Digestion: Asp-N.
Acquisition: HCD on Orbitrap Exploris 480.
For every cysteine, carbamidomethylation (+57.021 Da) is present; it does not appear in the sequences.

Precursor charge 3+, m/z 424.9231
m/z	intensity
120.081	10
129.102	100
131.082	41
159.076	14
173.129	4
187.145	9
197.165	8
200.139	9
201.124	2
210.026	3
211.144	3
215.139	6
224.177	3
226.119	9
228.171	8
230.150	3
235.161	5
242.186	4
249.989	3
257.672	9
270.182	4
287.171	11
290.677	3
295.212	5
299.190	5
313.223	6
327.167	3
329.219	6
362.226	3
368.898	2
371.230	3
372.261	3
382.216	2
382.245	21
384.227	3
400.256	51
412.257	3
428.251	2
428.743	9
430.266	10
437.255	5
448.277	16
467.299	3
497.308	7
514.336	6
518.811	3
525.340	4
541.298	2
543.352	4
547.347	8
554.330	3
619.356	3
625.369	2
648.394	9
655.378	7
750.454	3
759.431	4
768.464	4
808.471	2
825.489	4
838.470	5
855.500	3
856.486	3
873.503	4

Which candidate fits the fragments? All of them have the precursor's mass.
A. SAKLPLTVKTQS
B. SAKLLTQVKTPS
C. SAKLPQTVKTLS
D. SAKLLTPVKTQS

Answer C: SAKLPQTVKTLS.

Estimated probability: 99%
What each peak is:
b4 400.26
a2 131.08
b4-H2O 382.25
y4 448.28
b2 159.08
b3 287.17
y4-H2O 430.27
int(PQ) 226.12
y6 648.39
y8-NH3 2+ 428.74
int(AK) 200.14
int(TL-CO) 187.15
int(VK) 228.17
y5 547.35
b5 497.31
int(PQTVKT) 655.38
int(TL) 215.14
int(TVK) 329.22
int(AKL) 313.22
y8 2+ 437.26
y7-NH3 759.43
y8 873.50
int(KL) 242.19
b8 825.49
y8-H2O 855.50
y8-NH3 856.49
int(PQTVK) 554.33
int(PQT) 327.17
b10-H2O 2+ 518.81
int(KLPQ) 467.30
a4 372.26
int(LP) 211.14
int(KT) 230.15
y2-H2O 201.12
y8-H2O 2+ 428.25
b6 625.37